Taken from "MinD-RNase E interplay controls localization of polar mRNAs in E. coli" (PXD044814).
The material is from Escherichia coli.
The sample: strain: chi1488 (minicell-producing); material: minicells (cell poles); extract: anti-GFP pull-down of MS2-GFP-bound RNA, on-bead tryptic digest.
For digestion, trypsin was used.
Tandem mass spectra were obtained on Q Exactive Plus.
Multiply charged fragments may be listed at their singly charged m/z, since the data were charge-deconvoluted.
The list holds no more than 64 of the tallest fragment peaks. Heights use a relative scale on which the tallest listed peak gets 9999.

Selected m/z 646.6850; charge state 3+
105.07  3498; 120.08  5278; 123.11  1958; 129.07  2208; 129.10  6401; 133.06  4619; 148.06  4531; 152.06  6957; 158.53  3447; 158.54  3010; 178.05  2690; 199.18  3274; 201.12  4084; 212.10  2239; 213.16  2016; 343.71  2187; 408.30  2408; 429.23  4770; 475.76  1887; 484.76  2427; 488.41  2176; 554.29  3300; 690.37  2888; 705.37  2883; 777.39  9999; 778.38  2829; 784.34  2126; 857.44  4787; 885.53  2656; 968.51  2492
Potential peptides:
1. QGADRIVVELPGIQDTAR | about even
Measured neutral mass: 1937.033 Da
Peak assignments: 429.23 -> y8(2+), 475.76 -> b9-H2O(2+), 484.76 -> b9(2+), 857.44 -> y8, 968.51 -> b9